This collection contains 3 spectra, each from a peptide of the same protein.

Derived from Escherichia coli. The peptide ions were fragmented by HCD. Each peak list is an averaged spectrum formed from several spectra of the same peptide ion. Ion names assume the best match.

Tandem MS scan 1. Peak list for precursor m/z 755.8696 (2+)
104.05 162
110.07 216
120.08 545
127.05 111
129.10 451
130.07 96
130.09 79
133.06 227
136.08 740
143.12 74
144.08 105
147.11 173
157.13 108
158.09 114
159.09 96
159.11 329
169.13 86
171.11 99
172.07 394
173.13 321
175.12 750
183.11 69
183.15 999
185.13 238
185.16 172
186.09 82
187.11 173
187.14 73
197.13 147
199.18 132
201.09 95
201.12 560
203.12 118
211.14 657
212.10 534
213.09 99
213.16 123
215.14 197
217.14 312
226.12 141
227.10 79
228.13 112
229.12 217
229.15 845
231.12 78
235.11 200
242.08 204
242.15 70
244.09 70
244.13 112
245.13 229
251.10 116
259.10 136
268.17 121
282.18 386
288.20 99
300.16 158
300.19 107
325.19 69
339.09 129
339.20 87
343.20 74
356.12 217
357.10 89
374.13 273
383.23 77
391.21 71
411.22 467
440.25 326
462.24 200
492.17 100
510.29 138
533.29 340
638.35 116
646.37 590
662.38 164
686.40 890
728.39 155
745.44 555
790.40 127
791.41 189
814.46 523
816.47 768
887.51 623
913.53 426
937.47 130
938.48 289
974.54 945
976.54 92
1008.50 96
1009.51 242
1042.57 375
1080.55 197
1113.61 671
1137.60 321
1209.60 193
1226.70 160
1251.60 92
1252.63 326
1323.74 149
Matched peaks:
175.12: y1
288.20: y2
391.21: y3
462.24: y4
533.29: y5
646.37: y6
745.44: y7
816.47: y8
887.51: y9
974.54: y10
1137.60: y11
1252.63: y12
172.07: b2
259.10: b3
374.13: b4
158.09: y1-NH3
242.08: b3-NH3
356.12: b4-H2O
357.10: b4-NH3
144.08: a2
242.15: internal-AAV
136.08: imm Y
Likeliest peptide: NGSDYSAAVLAACLR
Probability: 0.99

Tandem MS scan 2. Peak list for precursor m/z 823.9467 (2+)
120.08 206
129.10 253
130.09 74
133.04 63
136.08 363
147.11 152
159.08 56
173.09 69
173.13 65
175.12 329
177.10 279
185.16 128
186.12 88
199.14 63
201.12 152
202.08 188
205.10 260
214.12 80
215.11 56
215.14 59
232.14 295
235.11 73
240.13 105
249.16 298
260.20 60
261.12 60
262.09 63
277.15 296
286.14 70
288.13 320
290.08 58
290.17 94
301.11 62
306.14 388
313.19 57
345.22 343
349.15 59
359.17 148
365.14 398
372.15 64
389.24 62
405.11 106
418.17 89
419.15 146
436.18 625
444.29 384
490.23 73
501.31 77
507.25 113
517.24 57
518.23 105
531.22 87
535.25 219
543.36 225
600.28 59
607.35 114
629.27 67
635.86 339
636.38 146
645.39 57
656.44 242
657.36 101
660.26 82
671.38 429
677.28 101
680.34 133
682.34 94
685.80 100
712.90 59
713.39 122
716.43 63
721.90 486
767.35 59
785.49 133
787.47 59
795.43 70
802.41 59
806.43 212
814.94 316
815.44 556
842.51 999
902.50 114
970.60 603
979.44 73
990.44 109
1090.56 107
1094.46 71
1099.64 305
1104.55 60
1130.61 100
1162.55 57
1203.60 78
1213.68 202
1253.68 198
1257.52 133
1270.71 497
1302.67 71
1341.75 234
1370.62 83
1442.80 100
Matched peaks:
175.12: y1
232.14: y2
345.22: y3
444.29: y4
543.36: y5
656.44: y6
785.49: y7
842.51: y8
970.60: y9
1099.64: y10
1213.68: y11
607.35: y11++
1270.71: y12
635.86: y12++
1341.75: y13
671.38: y13++
1442.80: y14
721.90: y14++
795.43: y15++
205.10: b2
306.14: b3
677.28: b7
1203.60: b12
1302.67: b13
215.11: y2-NH3
1253.68: y12-NH3
712.90: y14-H2O++
713.39: y14-NH3++
288.13: b3-H2O
359.17: b4-H2O
531.22: b6-NH3
660.26: b7-NH3
177.10: a2
814.94: prec-H2O++
815.44: prec-NH3++
173.09: internal-TA
186.12: internal-KG
199.14: internal-VV
301.11: internal-GNE
372.15: internal-AGNE
120.08: imm F
Likeliest peptide: GFTAGNEKGELVVLGR
Probability: 0.99

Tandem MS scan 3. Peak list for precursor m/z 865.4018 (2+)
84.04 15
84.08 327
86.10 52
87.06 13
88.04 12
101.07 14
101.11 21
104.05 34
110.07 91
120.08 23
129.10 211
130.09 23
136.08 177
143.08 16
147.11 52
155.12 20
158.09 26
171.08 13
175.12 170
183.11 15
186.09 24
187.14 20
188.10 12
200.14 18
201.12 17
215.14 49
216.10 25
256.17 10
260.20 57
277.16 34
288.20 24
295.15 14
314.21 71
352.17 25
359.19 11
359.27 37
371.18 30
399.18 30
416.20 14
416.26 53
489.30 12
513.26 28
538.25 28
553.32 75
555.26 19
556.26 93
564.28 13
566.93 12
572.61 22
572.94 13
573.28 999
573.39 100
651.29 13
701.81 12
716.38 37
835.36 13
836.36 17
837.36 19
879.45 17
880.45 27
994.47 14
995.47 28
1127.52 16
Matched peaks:
175.12: y1
288.20: y2
416.26: y3
553.32: y4
716.38: y5
879.45: y6
994.47: y7
200.14: b2
158.09: y1-NH3
183.11: b2-NH3
101.11: a1
84.04: imm Q-NH3
84.08: imm K-NH3
86.10: imm L/I
87.06: imm N
88.04: imm D
101.07: imm Q
104.05: imm M
110.07: imm H
136.08: imm Y
Likeliest peptide: KANTSSM(ox)DYYHQLR
Probability: 0.99

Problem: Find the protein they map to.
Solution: Bifunctional aspartokinase/homoserine dehydrogenase 1 (thrA, P00561).

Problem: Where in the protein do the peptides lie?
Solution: GFTAGNEKGELVVLGR (189-204), NGSDYSAAVLAACLR (205-219), KANTSSMDYYHQLR (580-593).

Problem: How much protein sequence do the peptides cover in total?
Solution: The covered part amounts to 45 of 820 residues (5%).